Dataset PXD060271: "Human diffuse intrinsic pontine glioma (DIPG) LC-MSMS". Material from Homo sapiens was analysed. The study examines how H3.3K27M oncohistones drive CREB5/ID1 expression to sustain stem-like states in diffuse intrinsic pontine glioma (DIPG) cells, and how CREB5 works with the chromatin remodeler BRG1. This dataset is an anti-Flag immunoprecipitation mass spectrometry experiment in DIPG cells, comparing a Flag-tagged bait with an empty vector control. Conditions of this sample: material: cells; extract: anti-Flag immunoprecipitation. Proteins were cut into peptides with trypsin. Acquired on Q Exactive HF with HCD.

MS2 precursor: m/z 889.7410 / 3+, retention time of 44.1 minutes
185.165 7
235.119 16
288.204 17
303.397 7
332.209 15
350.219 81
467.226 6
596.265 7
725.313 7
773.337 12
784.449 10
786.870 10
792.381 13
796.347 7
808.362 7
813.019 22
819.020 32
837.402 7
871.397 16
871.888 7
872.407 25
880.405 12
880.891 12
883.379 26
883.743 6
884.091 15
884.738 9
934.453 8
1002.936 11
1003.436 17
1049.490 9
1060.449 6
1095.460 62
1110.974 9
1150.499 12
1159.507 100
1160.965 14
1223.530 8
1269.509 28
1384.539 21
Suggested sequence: LVHPTDKYSNKDC(pam)PDSAEEYER (probable, 90%)
PTMs: propionamide on C13 | Error: +3.5 ppm | Protein match: Cytoplasmic FMR1-interacting protein 1 (CYFIP1, Q7L576) | Protein positions: 416-437 | Taxon: Homo sapiens | Observed mass: 2666.201 Da
What each peak is:
a2 185.17
internal HP 235.12
b3-H2O 332.21
b3 350.22
y3 467.23
y4 596.27
y5 725.31
y19³⁺ 773.34
y6 796.35
y20³⁺ 819.02
y7 883.38
prec-H2O³⁺ 883.74
y16²⁺ 1002.94
y16²⁺ iso1 1003.44
y17²⁺ 1060.45
y9 1095.46
y18²⁺ 1110.97
y19-H2O²⁺ 1150.50
y19²⁺ 1159.51
y10 1269.51
y11 1384.54